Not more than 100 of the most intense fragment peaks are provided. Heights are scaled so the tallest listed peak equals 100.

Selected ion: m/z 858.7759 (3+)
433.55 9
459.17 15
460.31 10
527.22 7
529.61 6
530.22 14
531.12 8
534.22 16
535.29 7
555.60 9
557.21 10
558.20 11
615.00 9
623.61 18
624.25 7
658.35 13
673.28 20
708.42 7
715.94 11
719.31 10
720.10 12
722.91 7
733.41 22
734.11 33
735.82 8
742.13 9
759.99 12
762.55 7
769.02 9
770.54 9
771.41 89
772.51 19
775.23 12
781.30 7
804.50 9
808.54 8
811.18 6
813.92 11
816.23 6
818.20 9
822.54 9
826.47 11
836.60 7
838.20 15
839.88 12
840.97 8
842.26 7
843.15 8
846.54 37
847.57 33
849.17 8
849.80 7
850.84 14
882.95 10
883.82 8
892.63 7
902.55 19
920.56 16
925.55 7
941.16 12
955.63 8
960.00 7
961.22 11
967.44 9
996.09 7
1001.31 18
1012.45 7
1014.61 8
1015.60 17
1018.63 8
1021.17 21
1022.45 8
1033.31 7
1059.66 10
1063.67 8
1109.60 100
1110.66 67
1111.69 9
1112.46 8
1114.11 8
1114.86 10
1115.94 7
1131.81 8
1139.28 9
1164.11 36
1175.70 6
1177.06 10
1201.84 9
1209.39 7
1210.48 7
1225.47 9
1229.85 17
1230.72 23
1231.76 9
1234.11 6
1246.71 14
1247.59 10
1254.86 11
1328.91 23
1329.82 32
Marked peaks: y9 at 1109.60; y9++ at 555.60; y10 at 1246.71; y13++ at 804.50; y15++ at 902.55; y17++ at 1015.60; b9 at 1229.85; b10 at 1328.91; b13++ at 846.54; b16++ at 1021.17; a9 at 1201.84; b8 or y19-H2O++ at 1114.86; y9 isotope at 1110.66; y10 isotope at 1247.59
Top hit: [TMT6plex]-VESLIPVFDVHPEYADVMER, 0.99
Modifications: a TMT 6/10/11-plex tag on the N-terminus | Theoretical neutral mass: 2573.3039 Da | Precursor error: +0.8 ppm | Share of listed intensity explained: 26% | Order taken from the database: V1-S3, P6-V7, F8-D9, P12-E13, Y14-D16, V17-R20

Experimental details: The sample was prepared from Paratrimastix pyriformis. Sample conditions: material: cells; tmt channels: differential centrifugation subcellular fractions (LOPIT). Protein digestion was performed with trypsin. MS2 spectra: CID, acquired on Orbitrap Fusion. The fragment scans are low resolution (about ±0.5 m/z).